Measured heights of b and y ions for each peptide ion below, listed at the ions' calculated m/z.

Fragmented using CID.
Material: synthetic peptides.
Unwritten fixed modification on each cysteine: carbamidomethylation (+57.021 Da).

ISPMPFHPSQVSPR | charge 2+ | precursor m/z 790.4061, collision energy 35
359.204; 3.0 (y3)
385.711; 1.0 (y7^2)
429.217; 2.0 (b4)
454.241; 5.0 (y8^2)
576.301; 59.0 (y10^2)
586.331; 1.0 (y5)
611.308; 1.0 (b11^2)
641.822; 3.0 (y11^2)
673.363; 4.0 (y6)
690.348; 100.0 (y12^2)
733.864; 19.0 (y13^2)
770.416; 46.0 (y7)
810.397; 10.0 (b7)
907.449; 11.0 (b8)
1054.543; 3.0 (y9)
1151.596; 34.0 (y10)
1221.609; 3.0 (b11)
1282.636; 2.0 (y11)
1308.641; 1.0 (b12)
1379.689; 2.0 (y12)
1405.693; 2.0 (b13)

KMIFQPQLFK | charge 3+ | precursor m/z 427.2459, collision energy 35
147.113; 3.0 (y1)
260.143; 4.0 (b2)
294.181; 7.0 (y2)
316.692; 58.0 (y5^2)
324.681; 90.0 (b5^2)
373.227; 18.0 (b3)
380.721; 5.0 (y6^2)
407.265; 12.0 (y3)
437.236; 3.0 (b7^2)
454.255; 4.0 (y7^2)
493.778; 9.0 (b8^2)
520.295; 27.0 (b4)
535.324; 5.0 (y4)
567.312; 7.0 (b9^2)
576.318; 2.0 (y9^2)
632.377; 100.0 (y5)
648.354; 23.0 (b5)
873.465; 1.0 (b7)

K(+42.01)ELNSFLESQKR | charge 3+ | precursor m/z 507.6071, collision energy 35
175.119; 2.0 (y1)
259.656; 2.0 (y4^2)
300.155; 11.0 (b2)
303.214; 1.0 (y2)
324.177; 2.0 (y5^2)
380.719; 6.0 (y6^2)
381.195; 3.0 (b6^2)
413.239; 6.0 (b3)
431.272; 2.0 (y3)
437.737; 1.0 (b7^2)
454.253; 3.0 (y7^2)
497.769; 15.0 (y8^2)
502.258; 2.0 (b8^2)
518.305; 10.0 (y4)
527.282; 1.0 (b4)
545.774; 1.0 (b9^2)
554.791; 21.0 (y9^2)
611.333; 100.0 (y10^2)
614.314; 7.0 (b5)
647.347; 15.0 (y5)
673.851; 1.0 (b11^2)
675.854; 22.0 (y11^2)
760.431; 8.0 (y6)
761.383; 9.0 (b6)

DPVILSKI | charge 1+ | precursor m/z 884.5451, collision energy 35
312.155; 12.0 (b3)
347.229; 3.0 (y3)
425.239; 22.0 (b4)
460.313; 8.0 (y4)
538.324; 39.0 (b5)
573.397; 10.0 (y5)
625.356; 36.0 (b6)
672.465; 2.0 (y6)
753.451; 15.0 (b7)
769.518; 100.0 (y7)

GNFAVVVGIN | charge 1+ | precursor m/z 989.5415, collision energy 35
489.246; 3.0 (b5)
501.303; 3.0 (y5)
588.314; 8.0 (b6)
687.382; 18.0 (b7)
744.404; 11.0 (b8)
857.488; 100.0 (b9)

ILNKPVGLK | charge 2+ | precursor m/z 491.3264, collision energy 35
147.113; 5.0 (y1)
227.175; 19.0 (b2)
235.160; 1.0 (b4^2)
260.197; 3.0 (y2)
283.687; 2.0 (b5^2)
317.218; 7.0 (y3)
321.221; 2.0 (y6^2)
333.221; 2.0 (b6^2)
341.218; 1.0 (b3)
361.732; 2.0 (b7^2)
378.242; 55.0 (y7^2)
416.287; 4.0 (y4)
418.274; 2.0 (b8^2)
434.784; 69.0 (y8^2)
469.313; 87.0 (b4)
513.340; 100.0 (y5)
566.366; 2.0 (b5)
641.434; 1.0 (y6)
665.434; 4.0 (b6)
722.456; 5.0 (b7)
755.477; 89.0 (y7)
835.540; 8.0 (b8)
868.561; 6.0 (y8)

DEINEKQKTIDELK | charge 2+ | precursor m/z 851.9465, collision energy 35
245.077; 3.0 (b2)
260.197; 6.0 (y2)
358.161; 10.0 (b3)
389.239; 11.0 (y3)
423.750; 3.0 (y7^2)
429.204; 3.0 (b7^2)
472.204; 5.0 (b4)
487.779; 4.0 (y8^2)
493.251; 2.0 (b8^2)
504.266; 11.0 (y4)
543.775; 2.0 (b9^2)
551.827; 5.0 (y9^2)
600.317; 5.0 (b10^2)
601.246; 13.0 (b5)
616.348; 5.0 (y10^2)
617.350; 8.0 (y5)
657.830; 8.0 (b11^2)
673.370; 16.0 (y11^2)
718.398; 28.0 (y6)
722.352; 11.0 (b12^2)
729.341; 30.0 (b6)
778.894; 44.0 (b13^2)
794.433; 100.0 (y13^2)
857.400; 5.0 (b7)
974.552; 11.0 (y8)
985.495; 11.0 (b8)
1086.543; 9.0 (b9)
1102.647; 22.0 (y9)
1199.627; 21.0 (b10)
1231.689; 8.0 (y10)
1314.654; 27.0 (b11)
1345.732; 6.0 (y11)
1443.696; 12.0 (b12)
1458.816; 2.0 (y12)
1556.780; 5.0 (b13)

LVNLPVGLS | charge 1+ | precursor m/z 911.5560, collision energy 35
327.203; 2.0 (b3)
440.287; 4.0 (b4)
472.277; 53.0 (y5)
537.340; 2.0 (b5)
585.361; 8.0 (y6)
636.408; 11.0 (b6)
693.429; 12.0 (b7)
699.404; 7.0 (y7)
798.472; 2.0 (y8)
806.513; 100.0 (b8)